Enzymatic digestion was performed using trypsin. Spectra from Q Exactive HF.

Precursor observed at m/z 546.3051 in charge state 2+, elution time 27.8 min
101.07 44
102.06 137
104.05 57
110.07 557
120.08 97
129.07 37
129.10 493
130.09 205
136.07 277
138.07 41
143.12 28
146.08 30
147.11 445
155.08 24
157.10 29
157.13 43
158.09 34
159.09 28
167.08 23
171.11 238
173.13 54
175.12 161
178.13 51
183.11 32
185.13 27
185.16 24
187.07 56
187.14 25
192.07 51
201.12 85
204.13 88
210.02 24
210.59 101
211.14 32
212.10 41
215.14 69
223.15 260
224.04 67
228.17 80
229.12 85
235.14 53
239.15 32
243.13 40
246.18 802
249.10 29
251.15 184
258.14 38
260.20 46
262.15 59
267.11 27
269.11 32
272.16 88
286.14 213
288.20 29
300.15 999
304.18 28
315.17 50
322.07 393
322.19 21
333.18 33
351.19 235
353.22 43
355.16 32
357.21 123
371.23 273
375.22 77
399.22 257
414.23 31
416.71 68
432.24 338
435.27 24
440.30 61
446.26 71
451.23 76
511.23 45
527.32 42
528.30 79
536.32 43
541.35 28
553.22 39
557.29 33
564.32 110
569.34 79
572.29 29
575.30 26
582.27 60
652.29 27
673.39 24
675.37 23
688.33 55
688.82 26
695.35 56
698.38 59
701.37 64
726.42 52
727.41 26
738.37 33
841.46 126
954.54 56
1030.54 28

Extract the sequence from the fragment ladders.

The precursor appears at m/z 546.3051 with charge 2+; its neutral mass is 1090.596 Da.

y-ion series, C-terminus onward, starting at 19.018 (water plus a proton):
y1 147.11: +128.09 = K
y2 260.20: +113.09 = L/I
y4 528.30: +268.10 = possibly H + M
y(n) 841.46: +313.16 = an open gap
y(n) 954.54: +113.08 = L/I
From the last y ion to the whole peptide (MH+): 137.06 = H

b series, N-terminal residue first, counted from a proton (1.007):
b2 251.15: +250.14 = possibly H + L/I
b3 322.19: +71.04 = A
b4 435.27: +113.08 = L/I
b5 564.32: +129.05 = E
b6 701.37: +137.05 = H
From the last b ion to the whole peptide (MH+, less water): 372.22 = an open gap

Between the cleavages of b 701.37 and y 260.20, by the precursor mass: 131.04 = M

Answer: the peptide is HLAIEHMLK, with calculated mass 1090.596 Da. Telling L from I takes more than these masses.

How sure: 0.99
Identified fragments:
110.07 immonium H
129.10 y1-H2O
147.11 y1
223.15 a2
351.19 b6²⁺
130.09 y1-NH3
251.15 b2
102.06 immonium E
841.46 y7
564.32 b5
528.30 y4
451.23 AIEH internal
416.71 b7²⁺
701.37 b6
104.05 immonium M
954.54 y8
260.20 y2
511.23 IEHM internal
536.32 a5
304.18 b3-H2O
435.27 b4
322.19 b3